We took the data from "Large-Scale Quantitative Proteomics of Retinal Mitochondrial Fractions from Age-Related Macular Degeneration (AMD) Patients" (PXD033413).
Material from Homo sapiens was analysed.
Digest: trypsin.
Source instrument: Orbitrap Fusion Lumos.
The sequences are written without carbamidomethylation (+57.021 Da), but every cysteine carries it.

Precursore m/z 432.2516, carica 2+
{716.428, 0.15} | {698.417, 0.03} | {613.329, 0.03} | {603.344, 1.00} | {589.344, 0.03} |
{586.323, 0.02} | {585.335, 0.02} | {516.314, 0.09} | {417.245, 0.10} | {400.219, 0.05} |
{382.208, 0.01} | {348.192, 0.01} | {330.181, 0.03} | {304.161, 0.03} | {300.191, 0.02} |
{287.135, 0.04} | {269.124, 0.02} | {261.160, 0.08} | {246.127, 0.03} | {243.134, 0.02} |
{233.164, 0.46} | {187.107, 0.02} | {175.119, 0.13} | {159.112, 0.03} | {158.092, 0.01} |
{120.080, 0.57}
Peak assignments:
* 175.119 = y1
* 304.161 = y2
* 417.245 = y3
* 516.314 = y4
* 603.344 = y5
* 716.428 = y6
* 261.160 = b2
* 348.192 = b3
* 158.092 = y1-NH3
* 287.135 = y2-NH3
* 400.219 = y3-NH3
* 585.335 = y5-H2O
* 586.323 = y5-NH3
* 698.417 = y6-H2O
* 330.181 = b3-H2O
* 233.164 = a2
* 159.112 = int. SV-CO
* 187.107 = int. SV
* 243.134 = int. LE
* 300.191 = int. LSV
* 120.080 = immonium F
Match: FLSVLER, 99%
PTMs: none | Theoretical neutral mass: 862.4913 Da | Matched intensity: 96% | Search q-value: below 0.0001 | Protein: Epoxide hydrolase 1 (EPHX1, P07099) | Protein positions: 448-454 | Protein's organism: Homo sapiens